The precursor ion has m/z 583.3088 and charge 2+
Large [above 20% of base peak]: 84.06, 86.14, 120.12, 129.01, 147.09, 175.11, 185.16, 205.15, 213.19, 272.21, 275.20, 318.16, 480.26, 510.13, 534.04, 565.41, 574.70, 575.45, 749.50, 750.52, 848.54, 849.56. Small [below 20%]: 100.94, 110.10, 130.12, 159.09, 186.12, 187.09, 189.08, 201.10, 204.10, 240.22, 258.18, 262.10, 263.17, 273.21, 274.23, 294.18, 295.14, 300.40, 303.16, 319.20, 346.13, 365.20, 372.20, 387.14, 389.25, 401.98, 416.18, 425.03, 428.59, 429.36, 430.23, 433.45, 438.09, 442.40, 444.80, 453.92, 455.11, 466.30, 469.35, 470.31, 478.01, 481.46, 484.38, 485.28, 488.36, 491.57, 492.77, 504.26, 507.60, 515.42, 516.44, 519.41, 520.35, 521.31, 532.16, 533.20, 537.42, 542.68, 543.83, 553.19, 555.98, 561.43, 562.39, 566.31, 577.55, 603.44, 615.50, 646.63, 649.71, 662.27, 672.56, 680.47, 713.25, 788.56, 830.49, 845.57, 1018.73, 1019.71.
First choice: FGIVSEEEKK
Confidence: almost certain
Lower-ranked matches: n/a
PTMs: none; Formula: C52H84N12O18; Matched intensity: 37%; Cleavages seen: 8 of 9; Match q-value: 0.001; Protein match: SAP domain-containing protein (TGME49_202870, S8F324); Position in protein: 454-463; Protein's organism: Toxoplasma gondii; Neutral mass: 1164.603 Da
Ion assignments: 86.14 [L/I immonium]; 129.01 [y1-H2O+]; 147.09 [y1+]; 187.09 [b2-H2O+]; 205.15 [b2+]; 275.20 [y2+]; 318.16 [b3+]; 389.25 [a4+]; 504.26 [b5+]; 510.13 [y9++ or b9++]; 533.20 [y4+]; 574.70 [precursor-H2O++]; 662.27 [y5+]; 749.50 [y6+]; 750.52 [y6+ 13C]; 848.54 [y7+]; 849.56 [y7+ 13C]; 1018.73 [y9+]; 1019.71 [y9+ 13C]

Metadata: The sample was sourced from Toxoplasma gondii. Proteins were digested with trypsin. Instrument of acquisition: Orbitrap Eclipse. Fragment m/z values are accurate only to about 0.5.